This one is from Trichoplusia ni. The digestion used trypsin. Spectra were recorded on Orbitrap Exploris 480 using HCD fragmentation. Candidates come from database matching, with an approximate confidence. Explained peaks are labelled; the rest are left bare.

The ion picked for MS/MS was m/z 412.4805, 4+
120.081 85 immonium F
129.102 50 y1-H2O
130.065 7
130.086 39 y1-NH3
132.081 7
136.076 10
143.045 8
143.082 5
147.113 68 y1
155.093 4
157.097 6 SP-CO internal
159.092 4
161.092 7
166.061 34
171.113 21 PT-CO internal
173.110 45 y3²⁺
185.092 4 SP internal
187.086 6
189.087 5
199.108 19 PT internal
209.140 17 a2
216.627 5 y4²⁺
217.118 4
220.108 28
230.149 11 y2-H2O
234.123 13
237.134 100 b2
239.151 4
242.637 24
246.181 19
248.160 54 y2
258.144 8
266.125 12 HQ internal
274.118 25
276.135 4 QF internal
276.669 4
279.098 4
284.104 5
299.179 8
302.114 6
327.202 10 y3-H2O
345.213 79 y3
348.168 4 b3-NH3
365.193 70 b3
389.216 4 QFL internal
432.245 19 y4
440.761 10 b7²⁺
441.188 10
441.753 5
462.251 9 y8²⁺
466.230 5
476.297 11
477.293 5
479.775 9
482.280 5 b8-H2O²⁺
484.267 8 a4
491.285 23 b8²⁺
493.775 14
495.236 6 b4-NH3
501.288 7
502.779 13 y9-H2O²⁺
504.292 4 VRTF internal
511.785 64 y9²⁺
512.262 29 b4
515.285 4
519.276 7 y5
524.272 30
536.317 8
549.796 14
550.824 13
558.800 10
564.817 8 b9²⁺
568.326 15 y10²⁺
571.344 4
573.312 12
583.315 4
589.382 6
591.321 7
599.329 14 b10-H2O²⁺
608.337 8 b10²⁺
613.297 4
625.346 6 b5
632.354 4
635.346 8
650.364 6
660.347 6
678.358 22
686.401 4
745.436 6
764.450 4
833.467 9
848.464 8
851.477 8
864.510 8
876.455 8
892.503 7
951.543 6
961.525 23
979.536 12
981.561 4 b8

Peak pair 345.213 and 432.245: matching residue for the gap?
Taking the difference yields 87.032, in agreement with serine (S), residue mass 87.032.

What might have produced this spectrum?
{"VHQFLVRTFSSPTK": "99%"}

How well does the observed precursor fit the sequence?
The theoretical m/z is 412.4808, which gives an error of -0.7 ppm.

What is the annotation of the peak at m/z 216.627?
At m/z 216.627 the ion is y4²⁺, which denotes the last 4 residues (SPTK), charge 2+.